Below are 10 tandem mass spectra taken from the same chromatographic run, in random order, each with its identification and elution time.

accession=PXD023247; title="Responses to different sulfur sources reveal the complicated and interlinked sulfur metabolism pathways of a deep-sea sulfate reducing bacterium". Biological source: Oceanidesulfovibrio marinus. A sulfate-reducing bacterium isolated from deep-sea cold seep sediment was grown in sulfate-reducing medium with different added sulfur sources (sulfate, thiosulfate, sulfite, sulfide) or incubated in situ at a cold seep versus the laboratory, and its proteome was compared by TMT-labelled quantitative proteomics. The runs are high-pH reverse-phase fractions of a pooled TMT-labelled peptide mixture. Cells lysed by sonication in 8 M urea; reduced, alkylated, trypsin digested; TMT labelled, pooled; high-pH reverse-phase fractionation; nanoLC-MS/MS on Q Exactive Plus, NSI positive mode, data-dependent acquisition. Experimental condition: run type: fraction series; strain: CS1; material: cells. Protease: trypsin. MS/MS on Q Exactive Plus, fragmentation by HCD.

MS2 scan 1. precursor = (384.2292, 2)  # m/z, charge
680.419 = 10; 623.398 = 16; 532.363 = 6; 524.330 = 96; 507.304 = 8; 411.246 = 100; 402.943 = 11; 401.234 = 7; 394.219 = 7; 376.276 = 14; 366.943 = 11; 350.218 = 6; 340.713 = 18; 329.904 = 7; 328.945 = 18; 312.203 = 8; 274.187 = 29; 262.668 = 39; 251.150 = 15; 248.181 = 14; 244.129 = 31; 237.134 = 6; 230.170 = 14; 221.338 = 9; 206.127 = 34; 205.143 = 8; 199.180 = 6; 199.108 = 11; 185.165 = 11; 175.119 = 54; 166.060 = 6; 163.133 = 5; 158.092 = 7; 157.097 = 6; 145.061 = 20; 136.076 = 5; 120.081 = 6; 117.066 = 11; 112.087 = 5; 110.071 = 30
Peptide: SGVIHVR
Estimated probability: 0.99
Runners-up: none
Ion assignments:
680.419 = 10 = y6; 623.398 = 16 = y5; 532.363 = 6 = ?; 524.330 = 96 = y4; 507.304 = 8 = y4-NH3; 411.246 = 100 = y3; 402.943 = 11 = ?; 401.234 = 7 = ?; 394.219 = 7 = y3-NH3; 376.276 = 14 = ?; 366.943 = 11 = ?; 350.218 = 6 = internal VIH; 340.713 = 18 = y6++; 329.904 = 7 = ?; 328.945 = 18 = ?; 312.203 = 8 = y5++; 274.187 = 29 = y2; 262.668 = 39 = y4++; 251.150 = 15 = internal IH; 248.181 = 14 = ?; 244.129 = 31 = b3; 237.134 = 6 = internal HV; 230.170 = 14 = ?; 221.338 = 9 = ?; 206.127 = 34 = ?; 205.143 = 8 = ?; 199.180 = 6 = ?; 199.108 = 11 = ?; 185.165 = 11 = ?; 175.119 = 54 = y1; 166.060 = 6 = ?; 163.133 = 5 = ?; 158.092 = 7 = y1-NH3; 157.097 = 6 = internal GV; 145.061 = 20 = b2; 136.076 = 5 = ?; 120.081 = 6 = ?; 117.066 = 11 = a2; 112.087 = 5 = immonium R-NH3; 110.071 = 30 = immonium H
Eluted at 7.0 min

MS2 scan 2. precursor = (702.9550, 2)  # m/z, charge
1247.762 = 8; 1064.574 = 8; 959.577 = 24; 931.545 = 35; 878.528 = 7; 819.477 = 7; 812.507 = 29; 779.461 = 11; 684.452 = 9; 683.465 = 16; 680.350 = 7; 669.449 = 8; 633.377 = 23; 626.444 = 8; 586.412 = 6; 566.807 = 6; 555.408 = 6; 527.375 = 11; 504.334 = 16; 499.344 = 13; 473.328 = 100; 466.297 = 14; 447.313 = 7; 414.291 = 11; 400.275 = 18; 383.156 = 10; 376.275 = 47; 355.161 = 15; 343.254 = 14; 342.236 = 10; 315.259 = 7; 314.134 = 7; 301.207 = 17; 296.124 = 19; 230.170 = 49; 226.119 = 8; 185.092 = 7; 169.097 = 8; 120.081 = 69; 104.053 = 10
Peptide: (tmt)-IALVGGFAAK(tmt)
Estimated probability: 0.99
Runners-up: none
Ion assignments:
1247.762 = 8 = ?; 1064.574 = 8 = ?; 959.577 = 24 = ?; 931.545 = 35 = ?; 878.528 = 7 = y7; 819.477 = 7 = ?; 812.507 = 29 = ?; 779.461 = 11 = y6; 684.452 = 9 = ?; 683.465 = 16 = b5; 680.350 = 7 = ?; 669.449 = 8 = ?; 633.377 = 23 = ?; 626.444 = 8 = b4; 586.412 = 6 = ?; 566.807 = 6 = ?; 555.408 = 6 = ?; 527.375 = 11 = b3; 504.334 = 16 = ?; 499.344 = 13 = ?; 473.328 = 100 = ?; 466.297 = 14 = ?; 447.313 = 7 = y2; 414.291 = 11 = b2; 400.275 = 18 = ?; 383.156 = 10 = ?; 376.275 = 47 = y1; 355.161 = 15 = ?; 343.254 = 14 = b1; 342.236 = 10 = ?; 315.259 = 7 = a1; 314.134 = 7 = ?; 301.207 = 17 = ?; 296.124 = 19 = ?; 230.170 = 49 = intact tag; 226.119 = 8 = ?; 185.092 = 7 = ?; 169.097 = 8 = ?; 120.081 = 69 = immonium F; 104.053 = 10 = ?
Eluted at 47.5 min

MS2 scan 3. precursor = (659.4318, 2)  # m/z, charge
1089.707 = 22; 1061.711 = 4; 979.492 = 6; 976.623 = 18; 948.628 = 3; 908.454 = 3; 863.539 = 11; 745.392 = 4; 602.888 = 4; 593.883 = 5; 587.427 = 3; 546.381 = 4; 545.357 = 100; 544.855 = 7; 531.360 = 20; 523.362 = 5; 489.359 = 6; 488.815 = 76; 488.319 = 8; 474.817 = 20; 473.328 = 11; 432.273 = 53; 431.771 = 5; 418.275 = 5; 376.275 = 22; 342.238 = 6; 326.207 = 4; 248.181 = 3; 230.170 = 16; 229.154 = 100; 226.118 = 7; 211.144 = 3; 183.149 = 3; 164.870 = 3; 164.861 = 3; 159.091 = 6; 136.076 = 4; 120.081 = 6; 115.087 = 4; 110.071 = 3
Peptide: (tmt)-K(tmt)FEILPL
Estimated probability: 0.95
Runners-up: none
Ion assignments:
1089.707 = 22 = b5; 1061.711 = 4 = a5; 979.492 = 6 = ?; 976.623 = 18 = b4; 948.628 = 3 = a4; 908.454 = 3 = ?; 863.539 = 11 = b3; 745.392 = 4 = ?; 602.888 = 4 = ?; 593.883 = 5 = b6++; 587.427 = 3 = b1; 546.381 = 4 = ?; 545.357 = 100 = b5++; 544.855 = 7 = ?; 531.360 = 20 = ?; 523.362 = 5 = ?; 489.359 = 6 = ?; 488.815 = 76 = b4++; 488.319 = 8 = ?; 474.817 = 20 = ?; 473.328 = 11 = ?; 432.273 = 53 = ?; 431.771 = 5 = ?; 418.275 = 5 = ?; 376.275 = 22 = ?; 342.238 = 6 = y3; 326.207 = 4 = ?; 248.181 = 3 = ?; 230.170 = 16 = intact tag; 229.154 = 100 = y2; 226.118 = 7 = ?; 211.144 = 3 = y2-H2O; 183.149 = 3 = ?; 164.870 = 3 = ?; 164.861 = 3 = ?; 159.091 = 6 = ?; 136.076 = 4 = ?; 120.081 = 6 = immonium F; 115.087 = 4 = ?; 110.071 = 3 = ?
Eluted at 54.9 min

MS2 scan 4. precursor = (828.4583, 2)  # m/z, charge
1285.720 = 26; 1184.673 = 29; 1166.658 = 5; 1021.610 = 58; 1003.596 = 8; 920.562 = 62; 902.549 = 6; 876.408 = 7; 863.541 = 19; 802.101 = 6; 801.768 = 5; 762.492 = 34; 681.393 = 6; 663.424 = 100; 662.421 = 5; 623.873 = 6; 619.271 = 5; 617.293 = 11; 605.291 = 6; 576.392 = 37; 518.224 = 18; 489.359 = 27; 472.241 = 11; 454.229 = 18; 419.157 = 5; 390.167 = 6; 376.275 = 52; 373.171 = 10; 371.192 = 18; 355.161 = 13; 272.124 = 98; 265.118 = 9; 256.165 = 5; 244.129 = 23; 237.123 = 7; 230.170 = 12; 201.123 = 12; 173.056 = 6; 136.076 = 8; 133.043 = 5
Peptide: DGVVTYTGTVSSLK(tmt)
Estimated probability: 0.99
Runners-up: none
Ion assignments:
1285.720 = 26 = y10; 1184.673 = 29 = y9; 1166.658 = 5 = y9-H2O; 1021.610 = 58 = y8; 1003.596 = 8 = y8-H2O; 920.562 = 62 = y7; 902.549 = 6 = y7-H2O; 876.408 = 7 = b9-H2O; 863.541 = 19 = y6; 802.101 = 6 = ?; 801.768 = 5 = ?; 762.492 = 34 = y5; 681.393 = 6 = ?; 663.424 = 100 = y4; 662.421 = 5 = ?; 623.873 = 6 = ?; 619.271 = 5 = ?; 617.293 = 11 = b6-H2O; 605.291 = 6 = ?; 576.392 = 37 = y3; 518.224 = 18 = ?; 489.359 = 27 = y2; 472.241 = 11 = b5; 454.229 = 18 = b5-H2O; 419.157 = 5 = ?; 390.167 = 6 = ?; 376.275 = 52 = y1; 373.171 = 10 = ?; 371.192 = 18 = b4; 355.161 = 13 = ?; 272.124 = 98 = b3; 265.118 = 9 = internal TY; 256.165 = 5 = internal GVV; 244.129 = 23 = a3; 237.123 = 7 = internal TY-CO; 230.170 = 12 = intact tag; 201.123 = 12 = internal VT; 173.056 = 6 = b2; 136.076 = 8 = immonium Y; 133.043 = 5 = ?
Eluted at 34.2 min

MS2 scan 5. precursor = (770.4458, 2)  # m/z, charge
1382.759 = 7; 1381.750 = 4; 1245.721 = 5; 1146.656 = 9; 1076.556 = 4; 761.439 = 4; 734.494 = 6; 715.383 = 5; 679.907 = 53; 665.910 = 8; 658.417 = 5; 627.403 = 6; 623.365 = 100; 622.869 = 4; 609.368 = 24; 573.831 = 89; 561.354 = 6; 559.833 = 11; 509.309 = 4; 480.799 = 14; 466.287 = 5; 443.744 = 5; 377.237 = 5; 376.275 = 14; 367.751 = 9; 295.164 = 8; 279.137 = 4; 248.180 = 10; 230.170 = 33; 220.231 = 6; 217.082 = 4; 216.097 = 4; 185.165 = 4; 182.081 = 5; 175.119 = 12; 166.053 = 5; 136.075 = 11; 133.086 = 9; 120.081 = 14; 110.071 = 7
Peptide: (tmt)-FK(tmt)PEGEVIY
Estimated probability: 0.99
Runners-up: none
Ion assignments:
1382.759 = 7 = ?; 1381.750 = 4 = ?; 1245.721 = 5 = b7; 1146.656 = 9 = b6; 1076.556 = 4 = ?; 761.439 = 4 = precursor-H2O++; 734.494 = 6 = b2; 715.383 = 5 = ?; 679.907 = 53 = b8++; 665.910 = 8 = ?; 658.417 = 5 = ?; 627.403 = 6 = ?; 623.365 = 100 = b7++; 622.869 = 4 = ?; 609.368 = 24 = ?; 573.831 = 89 = b6++; 561.354 = 6 = ?; 559.833 = 11 = ?; 509.309 = 4 = b5++; 480.799 = 14 = b4++; 466.287 = 5 = ?; 443.744 = 5 = ?; 377.237 = 5 = b1; 376.275 = 14 = ?; 367.751 = 9 = ?; 295.164 = 8 = y2; 279.137 = 4 = ?; 248.180 = 10 = ?; 230.170 = 33 = intact tag; 220.231 = 6 = ?; 217.082 = 4 = ?; 216.097 = 4 = ?; 185.165 = 4 = ?; 182.081 = 5 = y1; 175.119 = 12 = ?; 166.053 = 5 = ?; 136.075 = 11 = immonium Y; 133.086 = 9 = ?; 120.081 = 14 = immonium F; 110.071 = 7 = ?
Eluted at 39.5 min

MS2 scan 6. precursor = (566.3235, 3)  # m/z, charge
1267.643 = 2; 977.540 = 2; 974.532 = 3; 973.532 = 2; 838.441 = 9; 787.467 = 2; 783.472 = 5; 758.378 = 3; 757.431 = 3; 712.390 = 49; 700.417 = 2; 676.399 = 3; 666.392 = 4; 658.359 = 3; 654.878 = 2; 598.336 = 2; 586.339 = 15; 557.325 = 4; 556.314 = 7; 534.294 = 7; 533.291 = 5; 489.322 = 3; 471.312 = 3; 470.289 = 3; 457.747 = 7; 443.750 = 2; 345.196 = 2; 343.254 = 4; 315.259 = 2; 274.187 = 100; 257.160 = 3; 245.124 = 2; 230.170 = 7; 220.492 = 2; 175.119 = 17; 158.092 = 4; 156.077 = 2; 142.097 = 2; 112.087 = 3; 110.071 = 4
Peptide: (tmt)-LQN(deam)GDRPALLDVR
Estimated probability: 0.99
Runners-up: none
Ion assignments:
1267.643 = 2 = ?; 977.540 = 2 = ?; 974.532 = 3 = ?; 973.532 = 2 = ?; 838.441 = 9 = ?; 787.467 = 2 = ?; 783.472 = 5 = y7; 758.378 = 3 = ?; 757.431 = 3 = ?; 712.390 = 49 = b11++; 700.417 = 2 = ?; 676.399 = 3 = ?; 666.392 = 4 = ?; 658.359 = 3 = ?; 654.878 = 2 = b10++; 598.336 = 2 = b9++; 586.339 = 15 = b3; 557.325 = 4 = ?; 556.314 = 7 = y10++; 534.294 = 7 = ?; 533.291 = 5 = ?; 489.322 = 3 = ?; 471.312 = 3 = b2; 470.289 = 3 = y8++; 457.747 = 7 = b6++; 443.750 = 2 = ?; 345.196 = 2 = ?; 343.254 = 4 = b1; 315.259 = 2 = a1; 274.187 = 100 = y2; 257.160 = 3 = y2-NH3; 245.124 = 2 = ?; 230.170 = 7 = intact tag; 220.492 = 2 = ?; 175.119 = 17 = y1; 158.092 = 4 = y1-NH3; 156.077 = 2 = ?; 142.097 = 2 = ?; 112.087 = 3 = immonium R-NH3; 110.071 = 4 = ?
Eluted at 33.8 min

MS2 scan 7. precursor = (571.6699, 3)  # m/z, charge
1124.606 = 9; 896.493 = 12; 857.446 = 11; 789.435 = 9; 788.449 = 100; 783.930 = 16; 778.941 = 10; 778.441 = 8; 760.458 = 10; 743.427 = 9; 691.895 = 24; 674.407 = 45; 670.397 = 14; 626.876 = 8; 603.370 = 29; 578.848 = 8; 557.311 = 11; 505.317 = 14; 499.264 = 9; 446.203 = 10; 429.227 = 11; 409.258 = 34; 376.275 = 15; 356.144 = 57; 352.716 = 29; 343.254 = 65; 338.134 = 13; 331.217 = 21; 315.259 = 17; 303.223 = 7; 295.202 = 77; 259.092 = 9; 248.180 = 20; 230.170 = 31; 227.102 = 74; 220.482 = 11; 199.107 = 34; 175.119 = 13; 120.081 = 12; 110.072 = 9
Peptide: (tmt)-TPELPELN(deam)GK(tmt)R
Estimated probability: 0.99
Runners-up: none
Ion assignments:
1124.606 = 9 = b8; 896.493 = 12 = b6; 857.446 = 11 = ?; 789.435 = 9 = ?; 788.449 = 100 = ?; 783.930 = 16 = ?; 778.941 = 10 = ?; 778.441 = 8 = ?; 760.458 = 10 = ?; 743.427 = 9 = ?; 691.895 = 24 = y10++; 674.407 = 45 = ?; 670.397 = 14 = b4; 626.876 = 8 = ?; 603.370 = 29 = ?; 578.848 = 8 = y8++; 557.311 = 11 = b3; 505.317 = 14 = ?; 499.264 = 9 = ?; 446.203 = 10 = ?; 429.227 = 11 = ?; 409.258 = 34 = y5++; 376.275 = 15 = ?; 356.144 = 57 = ?; 352.716 = 29 = y4++; 343.254 = 65 = ?; 338.134 = 13 = ?; 331.217 = 21 = b1; 315.259 = 17 = ?; 303.223 = 7 = a1; 295.202 = 77 = y3++; 259.092 = 9 = ?; 248.180 = 20 = ?; 230.170 = 31 = intact tag; 227.102 = 74 = ?; 220.482 = 11 = ?; 199.107 = 34 = ?; 175.119 = 13 = y1; 120.081 = 12 = ?; 110.072 = 9 = ?
Eluted at 31.8 min

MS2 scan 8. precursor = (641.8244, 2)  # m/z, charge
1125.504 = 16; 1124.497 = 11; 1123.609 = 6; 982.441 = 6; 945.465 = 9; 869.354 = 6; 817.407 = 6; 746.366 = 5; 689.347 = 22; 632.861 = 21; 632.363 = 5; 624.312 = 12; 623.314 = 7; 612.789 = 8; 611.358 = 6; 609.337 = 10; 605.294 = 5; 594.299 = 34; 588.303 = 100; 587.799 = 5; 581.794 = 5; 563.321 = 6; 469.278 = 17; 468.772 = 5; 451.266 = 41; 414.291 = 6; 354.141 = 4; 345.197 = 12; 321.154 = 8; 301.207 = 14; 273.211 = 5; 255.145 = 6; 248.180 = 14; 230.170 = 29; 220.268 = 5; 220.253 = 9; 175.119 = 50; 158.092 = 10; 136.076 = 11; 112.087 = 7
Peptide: (tmt)-AIC(cam)DGAQYR
Estimated probability: 0.99
Runners-up: none
Ion assignments:
1125.504 = 16 = ?; 1124.497 = 11 = ?; 1123.609 = 6 = ?; 982.441 = 6 = y8; 945.465 = 9 = b7; 869.354 = 6 = y7; 817.407 = 6 = b6; 746.366 = 5 = b5; 689.347 = 22 = b4; 632.861 = 21 = ?; 632.363 = 5 = ?; 624.312 = 12 = ?; 623.314 = 7 = ?; 612.789 = 8 = ?; 611.358 = 6 = ?; 609.337 = 10 = ?; 605.294 = 5 = ?; 594.299 = 34 = y5; 588.303 = 100 = ?; 587.799 = 5 = ?; 581.794 = 5 = ?; 563.321 = 6 = ?; 469.278 = 17 = ?; 468.772 = 5 = ?; 451.266 = 41 = ?; 414.291 = 6 = b2; 354.141 = 4 = ?; 345.197 = 12 = ?; 321.154 = 8 = y2-NH3; 301.207 = 14 = b1; 273.211 = 5 = a1; 255.145 = 6 = ?; 248.180 = 14 = ?; 230.170 = 29 = intact tag; 220.268 = 5 = ?; 220.253 = 9 = ?; 175.119 = 50 = y1; 158.092 = 10 = y1-NH3; 136.076 = 11 = immonium Y; 112.087 = 7 = immonium R-NH3
Eluted at 16.2 min

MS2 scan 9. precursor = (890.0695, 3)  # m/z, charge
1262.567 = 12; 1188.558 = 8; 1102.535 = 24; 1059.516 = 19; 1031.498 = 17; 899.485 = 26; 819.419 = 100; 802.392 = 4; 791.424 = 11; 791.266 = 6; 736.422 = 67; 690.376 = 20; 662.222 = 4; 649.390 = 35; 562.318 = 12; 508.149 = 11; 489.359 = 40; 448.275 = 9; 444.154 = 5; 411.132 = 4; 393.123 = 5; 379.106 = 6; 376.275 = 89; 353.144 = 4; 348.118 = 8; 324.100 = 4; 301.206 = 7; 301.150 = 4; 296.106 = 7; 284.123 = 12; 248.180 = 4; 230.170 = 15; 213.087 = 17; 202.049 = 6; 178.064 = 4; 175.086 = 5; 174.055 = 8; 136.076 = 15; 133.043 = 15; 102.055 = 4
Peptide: (tmt)-AFNQEPDAC(cam)W(diox)EC(cam)YSC(cam)IK(tmt)
Estimated probability: 0.90
Runners-up: none
Ion assignments:
1262.567 = 12 = b9; 1188.558 = 8 = y7; 1102.535 = 24 = b8; 1059.516 = 19 = y6; 1031.498 = 17 = b7; 899.485 = 26 = y5; 819.419 = 100 = b5; 802.392 = 4 = b5-NH3; 791.424 = 11 = a5; 791.266 = 6 = internal PDAC(cam)W(diox)E; 736.422 = 67 = y4; 690.376 = 20 = b4; 662.222 = 4 = internal PDAC(cam)W(diox); 649.390 = 35 = y3; 562.318 = 12 = b3; 508.149 = 11 = internal C(cam)W(diox)E; 489.359 = 40 = y2; 448.275 = 9 = b2; 444.154 = 5 = internal PDAC(cam); 411.132 = 4 = internal C(cam)YS; 393.123 = 5 = internal C(cam)YS-H2O; 379.106 = 6 = internal C(cam)W(diox); 376.275 = 89 = y1; 353.144 = 4 = ?; 348.118 = 8 = internal W(diox)E; 324.100 = 4 = internal C(cam)Y; 301.206 = 7 = b1; 301.150 = 4 = ?; 296.106 = 7 = internal C(cam)Y-CO; 284.123 = 12 = internal PDA; 248.180 = 4 = ?; 230.170 = 15 = intact tag; 213.087 = 17 = internal PD; 202.049 = 6 = ?; 178.064 = 4 = ?; 175.086 = 5 = ?; 174.055 = 8 = ?; 136.076 = 15 = immonium Y; 133.043 = 15 = immonium C(cam); 102.055 = 4 = immonium E
Eluted at 38.5 min

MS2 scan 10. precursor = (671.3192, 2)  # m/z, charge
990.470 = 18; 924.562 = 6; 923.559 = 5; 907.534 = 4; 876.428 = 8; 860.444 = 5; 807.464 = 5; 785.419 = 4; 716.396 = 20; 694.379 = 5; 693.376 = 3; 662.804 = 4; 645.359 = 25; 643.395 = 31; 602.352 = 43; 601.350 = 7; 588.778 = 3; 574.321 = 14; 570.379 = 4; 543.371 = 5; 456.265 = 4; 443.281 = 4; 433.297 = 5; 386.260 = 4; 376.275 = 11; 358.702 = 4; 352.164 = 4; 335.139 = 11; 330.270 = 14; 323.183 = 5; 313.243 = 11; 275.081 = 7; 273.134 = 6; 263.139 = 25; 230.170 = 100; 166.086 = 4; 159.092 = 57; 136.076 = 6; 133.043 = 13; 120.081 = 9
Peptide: (tmt)-GVGMAAC(cam)NWF
Estimated probability: 0.99
Runners-up: none
Ion assignments:
990.470 = 18 = b8; 924.562 = 6 = ?; 923.559 = 5 = ?; 907.534 = 4 = ?; 876.428 = 8 = b7; 860.444 = 5 = ?; 807.464 = 5 = ?; 785.419 = 4 = ?; 716.396 = 20 = b6; 694.379 = 5 = ?; 693.376 = 3 = ?; 662.804 = 4 = precursor-NH3++; 645.359 = 25 = b5; 643.395 = 31 = ?; 602.352 = 43 = ?; 601.350 = 7 = ?; 588.778 = 3 = ?; 574.321 = 14 = b4; 570.379 = 4 = ?; 543.371 = 5 = ?; 456.265 = 4 = ?; 443.281 = 4 = b3; 433.297 = 5 = ?; 386.260 = 4 = b2; 376.275 = 11 = ?; 358.702 = 4 = ?; 352.164 = 4 = y2; 335.139 = 11 = ?; 330.270 = 14 = ?; 323.183 = 5 = ?; 313.243 = 11 = ?; 275.081 = 7 = ?; 273.134 = 6 = ?; 263.139 = 25 = ?; 230.170 = 100 = intact tag; 166.086 = 4 = y1; 159.092 = 57 = immonium W; 136.076 = 6 = ?; 133.043 = 13 = immonium C(cam); 120.081 = 9 = immonium F
Eluted at 51.2 min